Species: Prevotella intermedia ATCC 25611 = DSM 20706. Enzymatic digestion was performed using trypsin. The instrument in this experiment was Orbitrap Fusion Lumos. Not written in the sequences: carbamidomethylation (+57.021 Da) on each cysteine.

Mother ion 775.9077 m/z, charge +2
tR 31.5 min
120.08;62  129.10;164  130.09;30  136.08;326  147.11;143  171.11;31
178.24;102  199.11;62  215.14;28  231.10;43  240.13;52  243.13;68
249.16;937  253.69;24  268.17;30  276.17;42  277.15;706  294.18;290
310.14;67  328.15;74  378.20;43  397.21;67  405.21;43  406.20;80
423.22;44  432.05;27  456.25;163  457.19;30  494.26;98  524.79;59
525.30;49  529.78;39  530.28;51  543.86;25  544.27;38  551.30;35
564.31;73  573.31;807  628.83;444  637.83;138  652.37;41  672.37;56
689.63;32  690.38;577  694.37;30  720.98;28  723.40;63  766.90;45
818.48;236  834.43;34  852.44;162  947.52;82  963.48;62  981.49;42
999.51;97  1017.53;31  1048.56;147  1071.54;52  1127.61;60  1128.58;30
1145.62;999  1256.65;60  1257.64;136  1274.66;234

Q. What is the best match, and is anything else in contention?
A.
* YLEPTEKPVAEFK: 0.99

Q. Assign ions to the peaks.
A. 1145.62 y10 | 249.16 a2 | 573.31 y10^2 | 277.15 b2 | 690.38 y6 | 628.83 y11-H2O^2 | 136.08 immonium Y | 294.18 y2 | 818.48 y7 | 1274.66 y11 | 129.10 y1-H2O | 456.25 internal PTEK | 1048.56 y9 | 147.11 y1 | 637.83 y11^2 | 1257.64 b11 | 494.26 y4 | 947.52 y8 | 406.20 b3 | 328.15 internal EPT | 564.31 y10-H2O^2 | 243.13 internal LE | 310.14 internal EPT-H2O | 397.21 internal PVAE | 120.08 immonium F | 199.11 internal PT | 1256.65 y11-H2O | 1127.61 y10-H2O | 524.79 y9^2 | 672.37 y6-H2O | 766.90 precursor-H2O^2 | 423.22 y3 | 405.21 y3-H2O | 231.10 internal TE | 378.20 a3 | 276.17 y2-H2O | 652.37 internal PTEKPV | 544.27 internal PVAEF | 171.11 internal VA | 694.37 y12^2 | 1128.58 b10 | 130.09 y1-NH3 | 268.17 internal PVA | 457.19 internal EPTE | 215.14 internal LE-CO

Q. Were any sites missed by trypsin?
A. No site was missed.